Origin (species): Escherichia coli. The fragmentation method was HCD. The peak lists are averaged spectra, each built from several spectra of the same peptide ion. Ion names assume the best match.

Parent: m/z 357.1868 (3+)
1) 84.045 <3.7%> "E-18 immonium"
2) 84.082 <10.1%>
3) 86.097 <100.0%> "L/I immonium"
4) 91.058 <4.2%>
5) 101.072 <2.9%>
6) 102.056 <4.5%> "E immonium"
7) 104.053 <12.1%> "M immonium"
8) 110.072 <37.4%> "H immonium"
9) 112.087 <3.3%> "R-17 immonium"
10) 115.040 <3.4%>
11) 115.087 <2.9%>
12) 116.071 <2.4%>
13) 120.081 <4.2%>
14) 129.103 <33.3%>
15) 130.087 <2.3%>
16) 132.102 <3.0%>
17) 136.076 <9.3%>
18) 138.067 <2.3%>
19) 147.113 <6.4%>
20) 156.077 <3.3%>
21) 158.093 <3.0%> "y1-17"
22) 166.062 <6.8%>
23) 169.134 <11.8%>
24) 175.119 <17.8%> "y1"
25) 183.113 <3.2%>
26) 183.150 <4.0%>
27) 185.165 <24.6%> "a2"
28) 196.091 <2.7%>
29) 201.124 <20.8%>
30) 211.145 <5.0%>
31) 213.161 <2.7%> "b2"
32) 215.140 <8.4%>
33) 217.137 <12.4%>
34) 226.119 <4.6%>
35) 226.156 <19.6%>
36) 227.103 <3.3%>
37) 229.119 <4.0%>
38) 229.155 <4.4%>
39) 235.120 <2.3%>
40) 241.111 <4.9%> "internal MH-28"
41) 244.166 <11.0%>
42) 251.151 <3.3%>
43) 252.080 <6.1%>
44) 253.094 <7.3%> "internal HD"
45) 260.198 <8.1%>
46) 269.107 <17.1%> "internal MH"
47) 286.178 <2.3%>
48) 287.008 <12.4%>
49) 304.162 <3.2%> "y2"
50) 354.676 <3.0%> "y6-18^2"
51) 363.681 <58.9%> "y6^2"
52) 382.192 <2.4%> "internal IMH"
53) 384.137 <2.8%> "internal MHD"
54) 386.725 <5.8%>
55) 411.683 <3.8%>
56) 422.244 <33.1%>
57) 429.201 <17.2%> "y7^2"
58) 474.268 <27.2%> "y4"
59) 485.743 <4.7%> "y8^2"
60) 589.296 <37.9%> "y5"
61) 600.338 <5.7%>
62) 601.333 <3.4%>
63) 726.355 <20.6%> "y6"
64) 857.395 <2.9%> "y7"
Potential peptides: {"VIMHDGLER": "99%"}
Molecular formula: C45H76N14O14S | Calculated monoisotopic mass: 1068.5386 Da | Cleavages seen: 7 of 8 | Protein match: Pyruvate dehydrogenase E1 component (aceE, P0AFG8) | Protein's organism: Escherichia coli | Residues whose order the peaks leave open: G6-L7